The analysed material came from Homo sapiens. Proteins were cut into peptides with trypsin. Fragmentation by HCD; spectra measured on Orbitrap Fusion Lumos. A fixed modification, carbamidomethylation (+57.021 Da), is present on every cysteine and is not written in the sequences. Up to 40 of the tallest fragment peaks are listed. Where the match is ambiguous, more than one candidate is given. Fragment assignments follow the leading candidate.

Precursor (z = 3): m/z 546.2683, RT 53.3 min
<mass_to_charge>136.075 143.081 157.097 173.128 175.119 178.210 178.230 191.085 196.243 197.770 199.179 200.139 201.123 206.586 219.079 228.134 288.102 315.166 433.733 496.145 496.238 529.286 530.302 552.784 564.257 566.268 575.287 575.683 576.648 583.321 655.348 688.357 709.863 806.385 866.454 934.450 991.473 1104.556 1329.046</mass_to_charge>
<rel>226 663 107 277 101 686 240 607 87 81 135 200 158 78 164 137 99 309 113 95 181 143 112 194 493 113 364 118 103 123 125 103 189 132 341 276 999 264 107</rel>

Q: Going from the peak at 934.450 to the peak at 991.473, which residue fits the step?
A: Gap 57.023: glycine (G), residue mass 57.021.

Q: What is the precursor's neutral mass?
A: The m/z less the proton mass (1.00728), all multiplied by 3, is 1635.783 Da.

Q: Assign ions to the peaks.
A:
- 175.119: y(1) +R
- 564.257: y(5)
- 806.385: y(6) +K(gg)
- 934.450: y(8) +GA
- 991.473: y(9) +G
- 496.238: y(9)²⁺
- 1104.556: y(10) +I
- 552.784: y(10)²⁺
- 709.863: y(13)²⁺ +SLN
- 219.079: b(2) +SM
- 288.102: b(3)-H2O
- 191.085: a(2)
- 173.128: SL-CO internal
- 200.139: LN-CO internal
- 201.123: SL internal
- 228.134: LN internal
- 315.166: SLN internal

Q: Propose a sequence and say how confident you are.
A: {"SMSLNIGGAK(gg)GSMNR": "99%"}

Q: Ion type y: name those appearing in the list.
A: y1, y5, y6, y8, y9, y10 and y13.

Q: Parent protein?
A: Putative inactive phosphatidylinositol 4-kinase alpha-like protein P1 (PI4KAP1, Q8N8J0), residues 70 to 84 (not unique: other genes encoding it, 1).

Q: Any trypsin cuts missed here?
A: There are none.

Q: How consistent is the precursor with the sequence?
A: Calculated m/z: 546.2680; error: +0.6 ppm.